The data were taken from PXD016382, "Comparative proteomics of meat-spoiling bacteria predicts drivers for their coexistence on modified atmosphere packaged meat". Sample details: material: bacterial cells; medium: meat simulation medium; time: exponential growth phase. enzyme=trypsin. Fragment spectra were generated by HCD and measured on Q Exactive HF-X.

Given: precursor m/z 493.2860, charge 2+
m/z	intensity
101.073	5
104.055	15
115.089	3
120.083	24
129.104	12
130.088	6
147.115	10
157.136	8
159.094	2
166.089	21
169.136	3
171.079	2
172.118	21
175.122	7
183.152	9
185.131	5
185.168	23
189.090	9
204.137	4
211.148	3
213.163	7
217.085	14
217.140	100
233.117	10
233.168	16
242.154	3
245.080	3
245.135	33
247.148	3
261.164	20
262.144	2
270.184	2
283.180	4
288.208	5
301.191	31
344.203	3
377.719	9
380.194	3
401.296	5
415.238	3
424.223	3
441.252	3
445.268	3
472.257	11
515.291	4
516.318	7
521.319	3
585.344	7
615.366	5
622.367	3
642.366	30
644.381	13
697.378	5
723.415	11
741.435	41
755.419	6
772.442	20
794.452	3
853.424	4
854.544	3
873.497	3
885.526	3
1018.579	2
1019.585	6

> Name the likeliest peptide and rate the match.
MIVGLGNPGK
Match confidence: near certain, 99%

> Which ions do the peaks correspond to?
y1 147.115, y2 204.137, y3 301.191, y4 415.238, y5 472.257, y6 585.344, y7 642.366, y8 741.435, b2 245.135, b3 344.203, y1-H2O 129.104, y1-NH3 130.088, y3-H2O 283.180, a2 217.140, internal-IVG 270.184, imm M 104.055
Looks chimeric with: VLQQDLLR, charge 2, m/z 492.80; its peaks: y1 175.122, b2 213.163, y2 288.208, y3 401.296, y4 516.318, y5 644.381, y6 772.442, y7 885.526